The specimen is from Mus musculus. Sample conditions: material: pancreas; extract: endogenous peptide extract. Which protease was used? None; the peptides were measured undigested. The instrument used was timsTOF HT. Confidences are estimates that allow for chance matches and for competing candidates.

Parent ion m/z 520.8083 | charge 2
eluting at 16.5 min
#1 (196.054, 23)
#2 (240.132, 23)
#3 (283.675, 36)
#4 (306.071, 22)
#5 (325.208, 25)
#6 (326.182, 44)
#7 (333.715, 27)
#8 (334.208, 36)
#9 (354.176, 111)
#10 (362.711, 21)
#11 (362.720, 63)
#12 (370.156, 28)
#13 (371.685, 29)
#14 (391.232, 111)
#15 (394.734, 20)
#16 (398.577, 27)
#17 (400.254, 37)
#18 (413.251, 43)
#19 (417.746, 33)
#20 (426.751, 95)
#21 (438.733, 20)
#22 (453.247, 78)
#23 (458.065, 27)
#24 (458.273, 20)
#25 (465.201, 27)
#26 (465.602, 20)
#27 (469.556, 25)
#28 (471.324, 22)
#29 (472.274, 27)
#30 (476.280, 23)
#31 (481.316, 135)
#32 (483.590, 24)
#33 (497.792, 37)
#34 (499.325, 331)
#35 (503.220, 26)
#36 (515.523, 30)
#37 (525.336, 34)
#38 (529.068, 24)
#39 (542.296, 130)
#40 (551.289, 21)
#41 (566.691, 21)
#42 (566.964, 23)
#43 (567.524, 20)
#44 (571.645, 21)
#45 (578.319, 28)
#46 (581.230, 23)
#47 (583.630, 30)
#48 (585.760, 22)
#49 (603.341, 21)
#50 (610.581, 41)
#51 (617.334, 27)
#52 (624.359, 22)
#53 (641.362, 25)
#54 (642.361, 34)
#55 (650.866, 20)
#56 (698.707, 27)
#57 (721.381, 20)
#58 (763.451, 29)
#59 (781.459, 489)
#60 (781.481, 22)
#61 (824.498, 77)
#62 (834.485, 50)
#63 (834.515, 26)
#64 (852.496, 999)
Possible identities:
1. KLASVPAGGAVA, probability 0.99
Mass error: -0.5 ppm; Share of listed intensity explained: 71%; Neutral mass: 1039.602 Da; Order taken from the database: K1-S4, P6-A7
Ion assignments: 325.208 -> b7-H2O++, 334.208 -> b7++, 354.176 -> int PAGGA, 362.720 -> b8++, 391.232 -> b9++, 400.254 -> b4+, 417.746 -> b10-H2O++, 426.751 -> b10++, 453.247 -> int PAGGAV, 476.280 -> b11++, 481.316 -> b5-H2O+, 499.325 -> b5+, 542.296 -> y7+, 641.362 -> y8+, 763.451 -> b9-H2O+, 781.459 -> b9+, 824.498 -> a10+, 834.485 -> b10-H2O+, 852.496 -> b10+